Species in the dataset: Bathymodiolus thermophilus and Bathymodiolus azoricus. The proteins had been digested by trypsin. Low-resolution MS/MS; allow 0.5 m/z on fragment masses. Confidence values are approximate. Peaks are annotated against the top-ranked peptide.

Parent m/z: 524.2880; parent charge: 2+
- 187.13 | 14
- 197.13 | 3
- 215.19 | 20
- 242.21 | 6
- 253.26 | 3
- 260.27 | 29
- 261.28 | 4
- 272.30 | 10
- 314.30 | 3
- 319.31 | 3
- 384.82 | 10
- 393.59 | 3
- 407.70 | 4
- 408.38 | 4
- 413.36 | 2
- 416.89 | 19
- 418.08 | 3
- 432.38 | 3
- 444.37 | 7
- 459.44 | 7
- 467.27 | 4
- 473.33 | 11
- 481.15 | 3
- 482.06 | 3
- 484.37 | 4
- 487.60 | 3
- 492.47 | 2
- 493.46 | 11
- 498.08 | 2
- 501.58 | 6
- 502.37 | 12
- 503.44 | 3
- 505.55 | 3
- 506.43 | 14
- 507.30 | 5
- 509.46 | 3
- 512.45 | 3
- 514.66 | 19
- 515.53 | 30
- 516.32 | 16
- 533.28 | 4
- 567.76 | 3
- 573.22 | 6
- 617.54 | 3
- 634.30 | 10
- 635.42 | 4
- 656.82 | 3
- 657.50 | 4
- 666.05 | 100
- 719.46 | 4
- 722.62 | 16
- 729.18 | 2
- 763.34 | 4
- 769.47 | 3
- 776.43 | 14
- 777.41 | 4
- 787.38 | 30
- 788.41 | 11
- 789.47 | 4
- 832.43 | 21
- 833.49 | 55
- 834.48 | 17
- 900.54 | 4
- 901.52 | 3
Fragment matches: y_8 (833.49), p-H2O²⁺ (515.53), b_2 (215.19), y_8 iso1 (834.48), a_2 (187.13), b_4 (444.37), y_7 (719.46), b_2-H2O (197.13), y_4 (432.38), y_3 (319.31)
Best candidate: TINDTAIATK
Certainty: almost certain
Modifications: none | Formula: C44H78N12O17 | Error: +0.6 ppm | Backbone bonds with an ion: 5 of 9 | Observed mass: 1046.561 Da | Residues whose order the peaks leave open: T1-I2, T5-A6, A8-K10